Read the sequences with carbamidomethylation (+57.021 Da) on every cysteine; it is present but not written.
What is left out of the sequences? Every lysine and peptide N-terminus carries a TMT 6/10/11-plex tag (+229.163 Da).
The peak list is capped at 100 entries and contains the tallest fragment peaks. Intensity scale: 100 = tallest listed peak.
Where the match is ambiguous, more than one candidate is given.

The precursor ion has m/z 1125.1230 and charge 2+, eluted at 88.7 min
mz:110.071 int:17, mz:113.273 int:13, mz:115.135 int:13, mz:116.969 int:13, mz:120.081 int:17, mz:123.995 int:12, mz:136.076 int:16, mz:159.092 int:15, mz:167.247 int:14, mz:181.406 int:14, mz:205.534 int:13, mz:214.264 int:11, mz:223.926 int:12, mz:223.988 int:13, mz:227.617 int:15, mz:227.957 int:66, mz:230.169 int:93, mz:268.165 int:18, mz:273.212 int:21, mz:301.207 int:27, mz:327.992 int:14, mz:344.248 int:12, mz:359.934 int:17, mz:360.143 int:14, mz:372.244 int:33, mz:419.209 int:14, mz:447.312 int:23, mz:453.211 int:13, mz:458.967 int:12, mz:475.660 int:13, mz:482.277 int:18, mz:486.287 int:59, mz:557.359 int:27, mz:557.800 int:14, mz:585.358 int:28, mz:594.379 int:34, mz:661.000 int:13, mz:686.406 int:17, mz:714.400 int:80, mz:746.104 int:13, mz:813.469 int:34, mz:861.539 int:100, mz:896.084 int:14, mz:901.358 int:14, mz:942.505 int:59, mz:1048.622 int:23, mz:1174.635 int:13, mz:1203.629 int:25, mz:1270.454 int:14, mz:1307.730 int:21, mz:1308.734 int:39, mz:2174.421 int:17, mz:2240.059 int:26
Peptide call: AANVEVEPYWPGLFAK 99%
Formula: C102[13C]8H163N21[15N]2O27
Calculated mass: 2248.2298 Da
Intensity explained: 56%
Source protein: Large ribosomal subunit protein P1 (RpLP1, P08570)
Location: 34-49
Order not shown by the fragments: P8-W10, P11-L13, A15-K16
Identified fragments: 120.08 (immonium F) | 136.08 (immonium Y) | 159.09 (immonium W) | 230.17 (cleaved tag) | 268.17 (PGL internal) | 273.21 (a1+) | 301.21 (b1+) | 344.25 (a2+) | 372.24 (b2+) | 447.31 (y2+) | 486.29 (b3+) | 557.36 (a4+) | 585.36 (b4+) | 594.38 (y3+) | 686.41 (a5+) | 714.40 (b5+) | 813.47 (b6+) | 861.54 (y6+) | 942.51 (b7+) | 1307.73 (y9+)

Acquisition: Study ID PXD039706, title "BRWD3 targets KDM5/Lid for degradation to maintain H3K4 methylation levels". Sample species: Drosophila melanogaster. Sample details: material: embryos; time: 18-24 h after egg laying; extract: anti-HA immunoprecipitation; mixed conditions: BRWD3-HA IP and Oregon-R control IP, 3 replicates each. The digest was prepared with trypsin. Instrument: Orbitrap Fusion, HCD.